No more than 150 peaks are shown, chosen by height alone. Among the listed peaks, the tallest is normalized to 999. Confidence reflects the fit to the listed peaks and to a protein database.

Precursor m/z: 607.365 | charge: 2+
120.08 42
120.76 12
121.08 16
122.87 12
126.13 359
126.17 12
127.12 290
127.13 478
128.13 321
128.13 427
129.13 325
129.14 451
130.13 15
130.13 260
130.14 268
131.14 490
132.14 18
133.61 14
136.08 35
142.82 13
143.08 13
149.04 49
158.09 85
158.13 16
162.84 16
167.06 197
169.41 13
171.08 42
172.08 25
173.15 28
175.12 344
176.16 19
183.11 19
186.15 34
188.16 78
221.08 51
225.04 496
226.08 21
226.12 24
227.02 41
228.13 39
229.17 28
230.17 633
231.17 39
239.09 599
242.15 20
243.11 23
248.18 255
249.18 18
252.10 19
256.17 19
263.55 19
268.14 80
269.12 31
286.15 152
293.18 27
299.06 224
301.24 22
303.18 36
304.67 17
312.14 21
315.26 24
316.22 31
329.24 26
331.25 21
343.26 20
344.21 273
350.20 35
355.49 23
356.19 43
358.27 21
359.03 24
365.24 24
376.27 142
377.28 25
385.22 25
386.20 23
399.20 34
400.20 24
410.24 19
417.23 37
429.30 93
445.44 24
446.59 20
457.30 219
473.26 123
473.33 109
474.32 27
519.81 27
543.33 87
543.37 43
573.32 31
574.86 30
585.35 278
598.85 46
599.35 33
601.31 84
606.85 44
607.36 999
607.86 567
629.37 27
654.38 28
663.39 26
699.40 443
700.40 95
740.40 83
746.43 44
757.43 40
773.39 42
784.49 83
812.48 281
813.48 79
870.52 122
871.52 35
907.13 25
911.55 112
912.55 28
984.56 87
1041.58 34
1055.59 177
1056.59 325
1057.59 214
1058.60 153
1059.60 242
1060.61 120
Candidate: (+229.16)-NIQNLVQR
Assignment confidence: 99%
Modified residues: a TMT 6/10/11-plex tag on the N-terminus | Elemental formula: C49[13C]4H93N16[15N]O15 | Monoisotopic mass: 1212.7142 Da | Explained intensity: 62% | Bonds covered: 7 of 7 | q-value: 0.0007 | Protein: Cytosolic iron-sulfur assembly component 3 (CIAO3, Q9H6Q4) | Protein positions: 372-379 | Species: Homo sapiens | Measured neutral mass: 1212.715 Da | Order not shown by the fragments: none
Identified fragments: y1 at 175.12, y2 at 303.18, y5 at 629.37, y6 at 757.43, y7 at 870.52, b1 at 344.21, b2 at 457.30, b3 at 585.35, b4 at 699.40, b5 at 812.48, b6 at 911.55, y1-NH3 at 158.09, y2-NH3 at 286.15, y3-NH3 at 385.22, y6-NH3 at 740.40, a1 at 316.22, a2 at 429.30, a5 at 784.49, precursor-NH3++ at 598.85, precursor++ at 607.36, int IQN at 356.19, whole tag at 230.17, reporter at 126.13, reporter at 127.12, reporter at 127.13, reporter at 128.13, reporter at 128.13, reporter at 129.13, reporter at 129.14, reporter at 130.13, reporter at 130.13, reporter at 130.14, reporter at 131.14, reporter 13C at 132.14, whole tag 13C at 231.17, precursor-NH3++ 13C at 599.35, precursor++ 13C at 607.86, b4 13C at 700.40, b5 13C at 813.48, y7 13C at 871.52, b6 13C at 912.55

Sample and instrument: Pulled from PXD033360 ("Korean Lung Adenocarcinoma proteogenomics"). Taxon: Homo sapiens. Sample details: material: lung tissue; clinical group: never-smoker lung adenocarcinoma without EGFR or ALK alteration; extract: tryptic peptides, high-pH reversed-phase fraction, global proteome; fraction: 6. The protease here was trypsin. Instrument = Q Exactive; fragmentation = HCD.